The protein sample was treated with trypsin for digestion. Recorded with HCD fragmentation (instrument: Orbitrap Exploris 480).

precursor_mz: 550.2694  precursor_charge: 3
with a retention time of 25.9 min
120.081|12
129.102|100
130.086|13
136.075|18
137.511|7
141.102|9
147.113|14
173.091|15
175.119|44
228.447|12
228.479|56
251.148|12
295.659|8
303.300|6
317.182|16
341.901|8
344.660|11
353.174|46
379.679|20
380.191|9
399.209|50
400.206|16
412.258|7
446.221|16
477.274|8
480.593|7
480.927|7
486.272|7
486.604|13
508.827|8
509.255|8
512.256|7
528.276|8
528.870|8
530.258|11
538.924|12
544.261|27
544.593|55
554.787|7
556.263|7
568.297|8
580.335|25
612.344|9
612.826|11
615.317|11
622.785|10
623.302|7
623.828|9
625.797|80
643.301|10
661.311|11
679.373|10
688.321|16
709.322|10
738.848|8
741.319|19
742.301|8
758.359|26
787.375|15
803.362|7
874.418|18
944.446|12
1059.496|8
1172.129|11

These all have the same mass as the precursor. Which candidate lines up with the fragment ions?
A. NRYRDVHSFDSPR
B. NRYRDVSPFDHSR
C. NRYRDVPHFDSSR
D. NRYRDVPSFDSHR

B, i.e. NRYRDVSPFDHSR.

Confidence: 99%
Annotation: 120.081 [immonium F]; 136.075 [immonium Y]; 175.119 [y1]; 295.659 [b4++]; 344.660 [b5-NH3++]; 353.174 [b5++]; 379.679 [y6++]; 399.209 [y3]; 446.221 [b7++]; 512.256 [y12+++]; 544.261 [precursor-H2O+++]; 544.593 [precursor-NH3+++]; 568.297 [b9++]; 625.797 [b10++]; 643.301 [y5-H2O]; 661.311 [y5]; 688.321 [b5-NH3]; 741.319 [y6-NH3]; 758.359 [y6]; 787.375 [b6-NH3]; 874.418 [b7-NH3]; 944.446 [y8]; 1059.496 [y9]